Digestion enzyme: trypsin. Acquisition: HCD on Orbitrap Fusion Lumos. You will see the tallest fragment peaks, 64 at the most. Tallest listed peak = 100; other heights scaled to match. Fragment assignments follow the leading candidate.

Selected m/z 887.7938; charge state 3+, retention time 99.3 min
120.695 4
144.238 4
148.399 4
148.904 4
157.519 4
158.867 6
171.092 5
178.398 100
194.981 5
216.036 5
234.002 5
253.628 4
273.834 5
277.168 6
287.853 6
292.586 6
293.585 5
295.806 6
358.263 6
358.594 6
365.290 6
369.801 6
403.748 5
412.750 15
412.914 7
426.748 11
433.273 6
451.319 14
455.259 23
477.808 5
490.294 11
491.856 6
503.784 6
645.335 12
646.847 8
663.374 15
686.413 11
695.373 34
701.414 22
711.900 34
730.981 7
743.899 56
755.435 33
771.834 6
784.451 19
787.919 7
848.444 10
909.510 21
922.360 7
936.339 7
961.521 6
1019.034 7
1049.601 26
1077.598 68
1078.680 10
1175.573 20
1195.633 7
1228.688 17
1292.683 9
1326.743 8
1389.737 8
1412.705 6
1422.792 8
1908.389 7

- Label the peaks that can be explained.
  b1 433.27 | y1 451.32 | b2 490.29 | y8(2+) 646.85 | y9-64(2+) 663.37 | b4 686.41 | y9(2+) 695.37 | y3 701.41 | y10-64(2+) 711.90 | y10(2+) 743.90 | b5-98 755.44 | y4-64 784.45 | y4 848.44 | b7-98 909.51 | b9-98 1077.60 | b9 1175.57 | y7 1195.63 | y8-64 1228.69 | y8 1292.68 | y9 1389.74 | y10-64 1422.79

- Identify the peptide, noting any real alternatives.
  (+304.21)-QGPVS(+79.97)PGPAPPPSFIM(+15.99)SYK(+304.21), firm, 99%

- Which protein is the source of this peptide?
  Lysine-specific demethylase 5A (KDM5A, P29375), residues 1662 to 1680.

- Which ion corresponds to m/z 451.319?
  The ion observed at m/z 451.319 is y1. It represents the last residue (K), charge 1+.

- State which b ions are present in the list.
  b1, b2, b4 and b9.